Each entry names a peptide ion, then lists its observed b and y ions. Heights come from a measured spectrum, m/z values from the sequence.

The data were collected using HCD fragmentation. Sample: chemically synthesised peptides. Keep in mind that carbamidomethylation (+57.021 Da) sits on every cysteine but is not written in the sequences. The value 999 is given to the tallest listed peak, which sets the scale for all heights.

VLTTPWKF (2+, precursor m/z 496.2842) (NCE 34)
	166.09  90 y1
	213.16  490 b2
	289.16  60 y4^2
	294.18  539 y2
	314.21  60 b3
	339.68  10 y5^2
	480.26  110 y3
	577.31  999 y4
	678.36  200 y5
	779.41  529 y6
	892.49  160 y7

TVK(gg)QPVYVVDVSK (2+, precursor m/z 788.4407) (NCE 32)
	147.11  210 y1
	201.12  60 b2
	234.14  110 y2
	333.21  50 y3
	443.26  260 b3
	448.24  130 y4
	547.31  130 y5
	571.32  70 b4
	646.38  110 y6
	688.38  110 y11^2
	809.44  150 y7
	908.51  40 y8
	1005.56  999 y9
	1133.62  120 y10
	1375.76  70 y11

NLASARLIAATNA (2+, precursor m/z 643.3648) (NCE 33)
	204.10  679 y2
	228.13  999 b2
	299.17  380 b3
	305.15  320 y3
	363.72  60 b7^2
	376.18  80 y4
	386.20  50 b4
	420.26  60 b8^2
	447.22  50 y5
	455.78  150 b9^2
	491.30  50 b10^2
	541.82  50 b11^2
	613.34  120 b6
	726.43  210 b7
	829.49  50 y8
	839.51  639 b8
	910.55  569 b9
	981.58  639 b10
	987.56  430 y10
	1058.60  669 y11
	1082.63  400 b11
	1196.67  10 b12

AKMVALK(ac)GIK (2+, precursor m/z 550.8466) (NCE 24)
	147.11  90 y1
	200.14  400 b2
	260.20  20 y2
	317.22  60 y3
	331.18  130 b3
	430.25  100 b4
	487.32  50 y4
	501.29  40 b5
	515.33  140 y9^2
	600.41  90 y5
	614.37  20 b6
	671.45  320 y6
	770.51  420 y7
	784.47  40 b7
	841.50  10 b8
	901.55  999 y8
	954.58  100 b9

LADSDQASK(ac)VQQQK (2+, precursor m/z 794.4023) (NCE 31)
	147.11  130 y1
	185.13  330 b2
	275.17  180 y2
	300.16  260 b3
	387.19  100 b4
	403.23  220 y3
	502.21  160 b5
	531.29  559 y4
	630.27  60 b6
	630.36  549 y5
	701.31  110 b7
	737.86  20 y13^2
	788.34  30 b8
	800.46  320 y6
	887.49  999 y7
	958.53  729 y8
	1057.52  40 b10
	1086.59  220 y9
	1185.57  30 b11
	1201.62  180 y10
	1288.65  120 y11
	1403.68  150 y12
	1474.71  30 y13